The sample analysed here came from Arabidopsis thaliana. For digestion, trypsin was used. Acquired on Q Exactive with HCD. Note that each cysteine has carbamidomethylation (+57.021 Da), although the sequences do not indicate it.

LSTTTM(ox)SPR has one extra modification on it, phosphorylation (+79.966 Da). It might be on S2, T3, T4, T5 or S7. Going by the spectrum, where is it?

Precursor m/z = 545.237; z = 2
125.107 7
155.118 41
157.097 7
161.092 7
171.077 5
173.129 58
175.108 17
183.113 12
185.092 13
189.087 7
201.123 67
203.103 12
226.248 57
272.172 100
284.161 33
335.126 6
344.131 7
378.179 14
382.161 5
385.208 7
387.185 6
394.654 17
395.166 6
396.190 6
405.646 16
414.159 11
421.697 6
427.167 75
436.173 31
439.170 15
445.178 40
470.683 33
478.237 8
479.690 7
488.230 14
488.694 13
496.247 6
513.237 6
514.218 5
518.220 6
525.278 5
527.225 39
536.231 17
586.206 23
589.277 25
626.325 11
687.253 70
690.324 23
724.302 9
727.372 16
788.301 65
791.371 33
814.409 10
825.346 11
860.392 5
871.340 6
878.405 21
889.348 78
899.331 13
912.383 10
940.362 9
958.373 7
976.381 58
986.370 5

The ions y3 at 439.170 and y4 at 586.206 fit S7 and not T5. Agreement with y3 at 439.170, y4 at 586.206 and y5 at 687.253 is found for S7 but not for T4. The ion evidence from y4 at 586.206, y5 at 687.253 and y6 at 788.301 matches a modified S7 and not a modification on T3. The residue carrying it is S7: LSTTTM(ox)S(ph)PR.

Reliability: 0.99
What each peak is: y2 (272.17), y7 (889.35), y5 (687.25), b2 (201.12), y6 (788.30), a2 (173.13), y8 (976.38), y7(2+) (445.18), y7-H3PO4 (791.37), b3-H2O (284.16), y7-H2O(2+) (436.17), y5-H3PO4 (589.28), y4 (586.21), y6-H3PO4 (690.32), y8-H3PO4 (878.41), parent-H2O(2+) (536.23), int(TT-CO) (175.11), y6(2+) (394.65), y3 (439.17), y4-H3PO4 (488.23), y8(2+) (488.69), int(TT-H2O) (185.09), b2-H2O (183.11), int(TT) (203.10), y7-CH4SO (825.35), y8-CH4SO (912.38), y6-CH4SO (724.30), b4-H2O (385.21), int(ST-CO) (161.09), y5(2+) (344.13), int(ST) (189.09), y8-H2O (958.37), y8-H2O(2+) (479.69), parent-H3PO4(2+) (496.25), y7-H2O (871.34), y7-H3PO4(2+) (396.19), y5-H2O(2+) (335.13), parent-CH4SO(2+) (513.24), int(ST-H2O) (171.08)